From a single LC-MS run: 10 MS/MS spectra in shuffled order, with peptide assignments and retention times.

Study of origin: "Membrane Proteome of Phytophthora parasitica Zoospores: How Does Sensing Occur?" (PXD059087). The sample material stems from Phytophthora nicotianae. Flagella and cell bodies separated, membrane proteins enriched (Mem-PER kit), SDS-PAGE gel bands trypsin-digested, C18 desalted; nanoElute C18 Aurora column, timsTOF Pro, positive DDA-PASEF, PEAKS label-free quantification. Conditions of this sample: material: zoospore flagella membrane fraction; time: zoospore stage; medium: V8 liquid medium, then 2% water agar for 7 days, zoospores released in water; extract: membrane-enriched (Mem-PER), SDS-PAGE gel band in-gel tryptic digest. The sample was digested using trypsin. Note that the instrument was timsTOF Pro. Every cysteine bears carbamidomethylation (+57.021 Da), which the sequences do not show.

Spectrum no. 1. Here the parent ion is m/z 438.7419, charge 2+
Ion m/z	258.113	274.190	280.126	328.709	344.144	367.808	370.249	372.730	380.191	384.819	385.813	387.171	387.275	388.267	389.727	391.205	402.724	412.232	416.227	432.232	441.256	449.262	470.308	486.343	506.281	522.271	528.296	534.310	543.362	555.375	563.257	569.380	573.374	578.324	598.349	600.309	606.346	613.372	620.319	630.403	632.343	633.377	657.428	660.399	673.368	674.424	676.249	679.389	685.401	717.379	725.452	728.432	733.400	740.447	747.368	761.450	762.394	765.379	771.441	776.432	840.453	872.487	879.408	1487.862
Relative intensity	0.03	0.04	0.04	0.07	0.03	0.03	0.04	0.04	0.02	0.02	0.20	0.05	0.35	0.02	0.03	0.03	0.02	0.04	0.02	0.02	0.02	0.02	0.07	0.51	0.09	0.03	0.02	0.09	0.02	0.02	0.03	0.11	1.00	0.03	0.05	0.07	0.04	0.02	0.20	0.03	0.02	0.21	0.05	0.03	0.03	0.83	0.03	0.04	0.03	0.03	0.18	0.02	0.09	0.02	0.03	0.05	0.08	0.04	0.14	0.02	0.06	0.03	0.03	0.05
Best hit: DSTSVLVR
Conf.: firm
Peak identities:
y2	274.190
y3	387.275
y4	486.343
y5	573.374
y6	674.424
y7	761.450
y3-17	370.249
y5-18	555.375
y6-18^2+	328.709
Recorded at 13.8 min

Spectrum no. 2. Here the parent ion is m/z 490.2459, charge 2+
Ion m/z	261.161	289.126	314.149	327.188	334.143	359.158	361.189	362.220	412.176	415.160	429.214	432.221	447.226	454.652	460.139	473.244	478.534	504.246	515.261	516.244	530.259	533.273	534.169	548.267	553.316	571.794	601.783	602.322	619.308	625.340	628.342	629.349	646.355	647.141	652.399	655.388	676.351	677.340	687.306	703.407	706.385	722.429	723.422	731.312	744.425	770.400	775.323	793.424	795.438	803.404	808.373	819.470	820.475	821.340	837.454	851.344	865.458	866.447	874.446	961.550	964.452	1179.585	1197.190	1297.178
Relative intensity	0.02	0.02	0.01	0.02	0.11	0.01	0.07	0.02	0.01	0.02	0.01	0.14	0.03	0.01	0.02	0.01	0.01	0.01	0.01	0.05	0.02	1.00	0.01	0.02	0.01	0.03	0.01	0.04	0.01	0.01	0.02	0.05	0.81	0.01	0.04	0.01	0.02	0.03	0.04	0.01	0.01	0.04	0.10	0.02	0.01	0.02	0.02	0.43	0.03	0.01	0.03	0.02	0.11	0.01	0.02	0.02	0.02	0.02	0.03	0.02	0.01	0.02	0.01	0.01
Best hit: DAFITAGER
Conf.: firm
Peak identities:
y3	361.189
y4	432.221
y5	533.273
y6	646.355
y7	793.424
b3	334.143
b4	447.226
b5	548.267
b6	619.308
y5-18	515.261
y5-17	516.244
y6-18	628.342
b4-18	429.214
b5-18	530.259
int. FI	261.161
int. TAGE	359.158
Recorded at 16.6 min

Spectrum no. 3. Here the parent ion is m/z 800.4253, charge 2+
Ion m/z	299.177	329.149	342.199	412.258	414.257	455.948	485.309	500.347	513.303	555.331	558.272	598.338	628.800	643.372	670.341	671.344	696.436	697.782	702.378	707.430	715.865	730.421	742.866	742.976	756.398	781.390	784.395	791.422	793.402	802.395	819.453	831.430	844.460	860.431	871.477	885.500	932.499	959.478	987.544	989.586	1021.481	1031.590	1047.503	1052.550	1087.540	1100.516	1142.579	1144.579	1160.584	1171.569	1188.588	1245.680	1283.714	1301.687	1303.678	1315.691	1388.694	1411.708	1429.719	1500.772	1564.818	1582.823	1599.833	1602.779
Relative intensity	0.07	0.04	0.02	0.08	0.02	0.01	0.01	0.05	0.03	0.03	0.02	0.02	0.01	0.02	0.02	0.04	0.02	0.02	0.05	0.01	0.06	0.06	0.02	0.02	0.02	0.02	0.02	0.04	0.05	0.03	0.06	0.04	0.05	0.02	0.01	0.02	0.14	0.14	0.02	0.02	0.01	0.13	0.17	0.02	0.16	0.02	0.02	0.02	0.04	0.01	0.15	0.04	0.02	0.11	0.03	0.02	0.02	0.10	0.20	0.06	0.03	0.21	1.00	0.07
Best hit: VAQLTQDNDDLVIR
Conf.: firm
Peak identities:
y4	500.347
y6	730.421
y7	844.460
y8	959.478
y9	1087.540
y10	1188.588
y11	1301.687
y12	1429.719
y13	1500.772
b3	299.177
b4	412.258
b5	513.303
b7	756.398
y10-17	1171.569
y12-18	1411.708
a5	485.309
precursor-18^2+	791.422
precursor	1599.833
Recorded at 26.1 min

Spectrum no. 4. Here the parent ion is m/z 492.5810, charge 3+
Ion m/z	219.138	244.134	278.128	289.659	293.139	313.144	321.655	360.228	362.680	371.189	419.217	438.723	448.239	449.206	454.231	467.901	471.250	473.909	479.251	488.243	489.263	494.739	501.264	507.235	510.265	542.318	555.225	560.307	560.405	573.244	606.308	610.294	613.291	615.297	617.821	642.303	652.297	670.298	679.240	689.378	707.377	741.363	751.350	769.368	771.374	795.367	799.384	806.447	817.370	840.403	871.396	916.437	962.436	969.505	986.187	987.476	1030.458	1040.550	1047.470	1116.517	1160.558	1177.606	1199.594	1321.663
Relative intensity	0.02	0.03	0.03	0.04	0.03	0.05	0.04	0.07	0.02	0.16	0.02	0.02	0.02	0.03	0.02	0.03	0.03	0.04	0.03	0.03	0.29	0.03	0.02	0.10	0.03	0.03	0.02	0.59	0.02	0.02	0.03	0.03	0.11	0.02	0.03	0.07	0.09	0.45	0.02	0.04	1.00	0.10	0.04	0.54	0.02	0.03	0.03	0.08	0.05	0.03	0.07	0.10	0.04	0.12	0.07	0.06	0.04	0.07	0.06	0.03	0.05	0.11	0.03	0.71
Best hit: GPSGHAYVFAEVNK
Conf.: firm
Peak identities:
y3	360.228
y5	560.307
y6	707.377
y7	806.447
y8	969.505
y9	1040.550
y10	1177.606
y11^2+	617.821
y12	1321.663
b6	507.235
b7	670.298
b8	769.368
b9	916.437
b10	987.476
b11	1116.517
y2-17	244.134
b8-18	751.350
a7	642.303
Recorded at 15.5 min

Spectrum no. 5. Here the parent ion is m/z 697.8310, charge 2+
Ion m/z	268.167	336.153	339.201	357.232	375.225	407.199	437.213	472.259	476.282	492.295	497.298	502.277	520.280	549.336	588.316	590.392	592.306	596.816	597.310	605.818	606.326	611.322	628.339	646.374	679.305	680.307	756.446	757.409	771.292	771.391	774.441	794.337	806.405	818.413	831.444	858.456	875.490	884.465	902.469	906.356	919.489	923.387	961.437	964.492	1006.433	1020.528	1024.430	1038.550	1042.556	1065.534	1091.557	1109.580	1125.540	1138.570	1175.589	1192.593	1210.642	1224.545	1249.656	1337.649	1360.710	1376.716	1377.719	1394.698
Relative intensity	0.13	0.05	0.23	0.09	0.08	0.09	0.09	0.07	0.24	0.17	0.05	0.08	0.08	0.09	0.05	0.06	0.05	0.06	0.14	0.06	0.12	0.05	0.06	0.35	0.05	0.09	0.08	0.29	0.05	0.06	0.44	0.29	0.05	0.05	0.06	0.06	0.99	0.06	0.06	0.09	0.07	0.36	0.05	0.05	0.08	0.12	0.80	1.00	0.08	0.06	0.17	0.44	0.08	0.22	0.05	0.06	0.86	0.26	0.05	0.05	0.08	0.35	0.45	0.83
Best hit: GLSITEDM[+15.9949]DELR
Conf.: firm
Peak identities:
y5	679.305
y6	794.337
y7	923.387
y8	1024.430
y10	1224.545
y11	1337.649
y7-17	906.356
y8-18	1006.433
Looks chimeric with: AITAYTQGLTVEK (2+, m/z 697.87): y3 375.225, b5 520.280, y7 774.441, b8 806.405, y8 875.490, b9 919.489, y9 1038.550, y11 1210.642
Recorded at 23.9 min

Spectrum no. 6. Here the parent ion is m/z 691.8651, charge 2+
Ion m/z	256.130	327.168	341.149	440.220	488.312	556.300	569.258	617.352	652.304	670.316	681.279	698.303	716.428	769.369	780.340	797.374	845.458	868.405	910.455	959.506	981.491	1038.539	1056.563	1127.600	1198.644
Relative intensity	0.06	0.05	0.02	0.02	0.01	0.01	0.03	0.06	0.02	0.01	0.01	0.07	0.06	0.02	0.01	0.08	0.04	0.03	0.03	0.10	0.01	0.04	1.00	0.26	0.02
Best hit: [+42.0106]-AAAAPNEVEEVIK
Conf.: firm
Peak identities:
y4	488.312
y5	617.352
y6	716.428
y7	845.458
y8	959.506
y9	1056.563
y10	1127.600
y11	1198.644
b3	256.130
b4	327.168
y9-18	1038.539
int. PNE	341.149
int. PNEVE	569.258
int. PNEVEE	698.303
Recorded at 31.9 min

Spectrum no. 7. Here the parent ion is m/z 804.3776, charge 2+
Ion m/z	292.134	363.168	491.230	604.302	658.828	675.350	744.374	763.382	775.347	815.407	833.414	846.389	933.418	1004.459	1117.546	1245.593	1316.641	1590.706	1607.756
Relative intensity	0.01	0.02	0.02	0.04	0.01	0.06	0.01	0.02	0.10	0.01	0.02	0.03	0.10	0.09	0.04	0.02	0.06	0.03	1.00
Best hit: YQAQLASAPEGSEEK
Conf.: firm
Peak identities:
y7	775.347
y8	846.389
y9	933.418
y10	1004.459
y11	1117.546
y12	1245.593
y13	1316.641
y13^2+	658.828
b2	292.134
b3	363.168
b4	491.230
b5	604.302
b6	675.350
b8	833.414
b7-18	744.374
b8-18	815.407
precursor	1607.756
Recorded at 12.9 min

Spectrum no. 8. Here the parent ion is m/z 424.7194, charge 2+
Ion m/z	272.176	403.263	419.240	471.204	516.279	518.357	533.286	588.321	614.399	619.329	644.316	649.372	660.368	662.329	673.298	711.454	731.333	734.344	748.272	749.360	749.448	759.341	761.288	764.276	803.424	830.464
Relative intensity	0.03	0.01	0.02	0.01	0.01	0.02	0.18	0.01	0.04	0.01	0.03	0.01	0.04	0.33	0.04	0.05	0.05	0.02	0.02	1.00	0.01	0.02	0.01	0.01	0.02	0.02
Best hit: VSENFPR
Conf.: firm
Peak identities:
y2	272.176
y3	419.240
y4	533.286
y5	662.329
y6	749.360
y5-18	644.316
Recorded at 10.6 min

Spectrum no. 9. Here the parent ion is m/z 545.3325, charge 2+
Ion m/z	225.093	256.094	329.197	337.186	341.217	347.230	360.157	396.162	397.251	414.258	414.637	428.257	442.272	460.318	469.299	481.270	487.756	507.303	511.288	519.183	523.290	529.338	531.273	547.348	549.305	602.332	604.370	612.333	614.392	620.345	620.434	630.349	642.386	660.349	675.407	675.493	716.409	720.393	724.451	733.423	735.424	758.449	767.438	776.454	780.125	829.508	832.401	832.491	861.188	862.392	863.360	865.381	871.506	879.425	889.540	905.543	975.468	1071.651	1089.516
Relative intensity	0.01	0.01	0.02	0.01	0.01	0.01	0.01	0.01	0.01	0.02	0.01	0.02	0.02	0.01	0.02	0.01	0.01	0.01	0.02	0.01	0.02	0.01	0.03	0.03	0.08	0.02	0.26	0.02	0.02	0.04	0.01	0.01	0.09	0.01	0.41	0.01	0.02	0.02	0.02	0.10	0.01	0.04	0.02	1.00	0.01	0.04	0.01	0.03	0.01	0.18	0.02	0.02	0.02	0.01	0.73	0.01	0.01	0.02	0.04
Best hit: SIITAGSIVTK
Conf.: firm
Peak identities:
y3	347.230
y4	460.318
y5	547.348
y6	604.370
y7	675.407
y8	776.454
y9	889.540
b7	630.349
y5-18	529.338
y8-18	758.449
b4-18	397.251
b7-18	612.333
Recorded at 23.0 min

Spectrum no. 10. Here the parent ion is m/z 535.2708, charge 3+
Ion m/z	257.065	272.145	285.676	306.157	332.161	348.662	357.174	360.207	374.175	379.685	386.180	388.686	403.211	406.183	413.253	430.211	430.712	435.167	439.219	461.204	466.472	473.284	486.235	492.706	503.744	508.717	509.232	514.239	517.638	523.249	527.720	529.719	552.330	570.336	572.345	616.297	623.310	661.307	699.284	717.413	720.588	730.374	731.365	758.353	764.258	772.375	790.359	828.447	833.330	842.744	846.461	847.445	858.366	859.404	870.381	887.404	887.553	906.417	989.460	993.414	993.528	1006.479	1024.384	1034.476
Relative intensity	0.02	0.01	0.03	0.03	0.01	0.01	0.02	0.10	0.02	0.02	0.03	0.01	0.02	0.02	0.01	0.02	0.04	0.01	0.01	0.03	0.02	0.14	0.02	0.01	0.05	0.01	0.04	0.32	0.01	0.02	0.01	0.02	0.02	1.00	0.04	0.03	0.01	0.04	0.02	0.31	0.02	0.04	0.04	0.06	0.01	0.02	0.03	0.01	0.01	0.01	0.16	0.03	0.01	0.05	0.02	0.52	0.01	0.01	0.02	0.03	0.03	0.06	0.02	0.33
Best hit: DRNQPFEFPLGAGR
Conf.: firm
Peak identities:
y4	360.207
y5	473.284
y6	570.336
y6^2+	285.676
y7	717.413
y8	846.461
y9	993.528
b3	386.180
b4	514.239
b6	758.353
b6^2+	379.685
b7	887.404
b8	1034.476
y8-18	828.447
b7-17	870.381
b8-17^2+	509.232
a8	1006.479
int. PFE	374.175
Recorded at 29.9 min